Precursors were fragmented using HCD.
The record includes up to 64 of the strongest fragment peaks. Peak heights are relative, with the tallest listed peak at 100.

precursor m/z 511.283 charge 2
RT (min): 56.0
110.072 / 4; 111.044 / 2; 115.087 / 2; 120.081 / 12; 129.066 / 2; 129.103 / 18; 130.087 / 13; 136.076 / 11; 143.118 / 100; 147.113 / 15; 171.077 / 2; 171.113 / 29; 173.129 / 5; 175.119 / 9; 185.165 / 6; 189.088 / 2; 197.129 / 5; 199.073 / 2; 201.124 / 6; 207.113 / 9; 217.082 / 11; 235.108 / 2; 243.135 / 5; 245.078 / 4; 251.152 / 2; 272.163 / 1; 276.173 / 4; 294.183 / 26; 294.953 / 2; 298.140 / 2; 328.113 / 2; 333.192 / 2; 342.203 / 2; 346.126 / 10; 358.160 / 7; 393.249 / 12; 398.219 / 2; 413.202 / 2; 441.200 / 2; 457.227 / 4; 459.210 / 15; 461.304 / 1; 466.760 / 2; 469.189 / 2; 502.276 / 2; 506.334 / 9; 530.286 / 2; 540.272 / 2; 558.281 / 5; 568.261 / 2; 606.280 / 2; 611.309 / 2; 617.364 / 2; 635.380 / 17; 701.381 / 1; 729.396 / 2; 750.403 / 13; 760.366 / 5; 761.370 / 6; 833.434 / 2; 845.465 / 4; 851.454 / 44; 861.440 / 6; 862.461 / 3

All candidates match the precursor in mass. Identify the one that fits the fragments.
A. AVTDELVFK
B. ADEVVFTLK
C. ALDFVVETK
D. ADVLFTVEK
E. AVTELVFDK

Answer: A, AVTDELVFK. b and y ions that find a matching peak: 9 for A, 1 for B, 1 for C, 1 for D and 5 for E.

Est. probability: 0.99
Annotation: F immonium 120.081; y1-H2O 129.103; y1-NH3 130.087; a2 143.118; y1 147.113; b2 171.113; VT-CO internal 173.129; TD-CO internal 189.088; TD-H2O internal 199.073; VT internal 201.124; TD internal 217.082; EL internal 243.135; DE internal 245.078; b3 272.163; y2-H2O 276.173; y2 294.183; TDE-H2O internal 328.113; ELV internal 342.203; TDE internal 346.126; DEL internal 358.160; y3 393.249; DELV internal 457.227; TDEL internal 459.210; y8-H2O^2+ 466.760; p-H2O^2+ 502.276; y4 506.334; b6-H2O 611.309; y5-H2O 617.364; y5 635.380; y6 750.403; y7-H2O 833.434; y7 851.454